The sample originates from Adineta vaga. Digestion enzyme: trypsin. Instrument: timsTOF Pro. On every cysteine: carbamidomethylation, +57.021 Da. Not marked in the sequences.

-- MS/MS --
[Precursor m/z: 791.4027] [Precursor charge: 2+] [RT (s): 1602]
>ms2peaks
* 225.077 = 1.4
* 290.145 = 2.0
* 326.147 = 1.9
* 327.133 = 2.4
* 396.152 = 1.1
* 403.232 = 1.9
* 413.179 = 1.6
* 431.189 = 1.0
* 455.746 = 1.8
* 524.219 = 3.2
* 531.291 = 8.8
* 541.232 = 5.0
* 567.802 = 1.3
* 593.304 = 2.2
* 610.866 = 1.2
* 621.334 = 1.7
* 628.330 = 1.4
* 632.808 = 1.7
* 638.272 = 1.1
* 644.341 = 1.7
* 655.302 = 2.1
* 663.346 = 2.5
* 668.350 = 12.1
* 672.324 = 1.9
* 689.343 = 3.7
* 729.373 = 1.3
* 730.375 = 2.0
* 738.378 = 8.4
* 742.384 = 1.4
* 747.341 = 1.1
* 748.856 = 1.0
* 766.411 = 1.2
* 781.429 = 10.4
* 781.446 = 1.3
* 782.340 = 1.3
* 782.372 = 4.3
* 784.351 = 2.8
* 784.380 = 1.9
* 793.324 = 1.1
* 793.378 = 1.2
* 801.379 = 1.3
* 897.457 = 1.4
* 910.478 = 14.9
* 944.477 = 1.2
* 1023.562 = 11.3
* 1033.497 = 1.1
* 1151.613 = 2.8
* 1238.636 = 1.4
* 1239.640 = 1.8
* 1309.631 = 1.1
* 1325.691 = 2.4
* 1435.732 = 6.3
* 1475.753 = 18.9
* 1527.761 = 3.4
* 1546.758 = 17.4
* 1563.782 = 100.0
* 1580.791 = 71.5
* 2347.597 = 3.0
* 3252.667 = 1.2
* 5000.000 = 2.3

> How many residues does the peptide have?
Number of residues: 13.

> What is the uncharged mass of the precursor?
Neutral mass = 2 × (m/z − 1.00728) = 1580.791 Da.

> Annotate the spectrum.
y2 +DR = 290.145 | y3 +L = 403.232 | y4 +Q = 531.291 | y5 +H = 668.350 | y6 +I = 781.429 | y7 +E = 910.478 | y7^2+ = 455.746 | y8 +I = 1023.562 | y9 +Q = 1151.613 | y10 +S = 1238.636 | y11 +S = 1325.691 | y11^2+ = 663.346 | b4 = 431.189 | b6 +QI = 672.324 | b7 +E = 801.379 | y9-NH3^2+ = 567.802 | y12-H2O = 1435.732 | b3-H2O = 326.147 | b3-NH3 = 327.133 | b4-H2O = 413.179 | b5-H2O = 541.232 | b6-NH3 = 655.302 | b7-NH3 = 784.351 | b9-H2O = 1033.497 | a6 = 644.341 | y10 isotope = 1239.640

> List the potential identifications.
QQSSQIEIHQLDR
Reliability: high